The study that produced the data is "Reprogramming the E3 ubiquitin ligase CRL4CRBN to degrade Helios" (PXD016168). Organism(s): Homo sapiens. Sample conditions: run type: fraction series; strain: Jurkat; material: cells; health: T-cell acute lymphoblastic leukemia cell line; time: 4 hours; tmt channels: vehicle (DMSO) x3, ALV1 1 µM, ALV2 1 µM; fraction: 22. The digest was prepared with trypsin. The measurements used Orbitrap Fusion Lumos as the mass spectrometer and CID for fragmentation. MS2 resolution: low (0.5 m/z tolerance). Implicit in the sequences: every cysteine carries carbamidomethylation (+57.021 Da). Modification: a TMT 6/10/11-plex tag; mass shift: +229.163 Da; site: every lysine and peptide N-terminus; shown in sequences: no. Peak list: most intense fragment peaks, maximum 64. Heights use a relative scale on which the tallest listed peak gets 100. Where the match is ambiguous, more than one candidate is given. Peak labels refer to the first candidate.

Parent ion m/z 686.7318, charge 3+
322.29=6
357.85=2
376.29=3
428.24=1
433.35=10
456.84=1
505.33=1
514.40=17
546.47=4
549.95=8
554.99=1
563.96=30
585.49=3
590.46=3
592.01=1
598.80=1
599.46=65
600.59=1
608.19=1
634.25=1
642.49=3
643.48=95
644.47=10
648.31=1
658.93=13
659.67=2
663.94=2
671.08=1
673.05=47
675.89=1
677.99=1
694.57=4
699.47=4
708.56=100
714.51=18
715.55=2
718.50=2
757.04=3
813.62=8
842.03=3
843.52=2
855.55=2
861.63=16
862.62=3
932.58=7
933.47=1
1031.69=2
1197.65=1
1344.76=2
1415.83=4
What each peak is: 322.29 y4 2+ | 376.29 y1 | 433.35 y2 | 514.40 b7 2+ | 546.47 y3 | 563.96 b8 2+ | 585.49 b3-H2O | 590.46 b9-H2O 2+ | 599.46 b9 2+ | 643.48 y4 | 644.47 y4 iso1 | 673.05 b10 2+ | 699.47 b11-H2O 2+ | 708.56 b11 2+ | 714.51 y5 | 715.55 y5 iso1 | 718.50 b4 | 757.04 b12 2+ | 813.62 b13 2+ | 855.55 b5 | 861.63 y6 | 862.62 y6 iso1 | 932.58 y7 | 933.47 y7 iso1 | 1031.69 y8 | 1197.65 b9 | 1344.76 b10 | 1415.83 b11
ID: FLLDHGDVAFAPLGK
Chance of being right: 99%
Mods: only the fixed ones; Formula: C92[13C]8H154N20[15N]2O24; Calculated monoisotopic mass: 2057.1715 Da; Mass error: +1.0 ppm; Bonds covered: 10 of 14; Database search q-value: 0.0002; Source protein: TATA box-binding protein-associated factor RNA polymerase I subunit C (TAF1C, Q15572); Location: 110-124; Precursor neutral mass: 2057.174 Da; Residues whose order the peaks leave open: F1-D4, G6-D7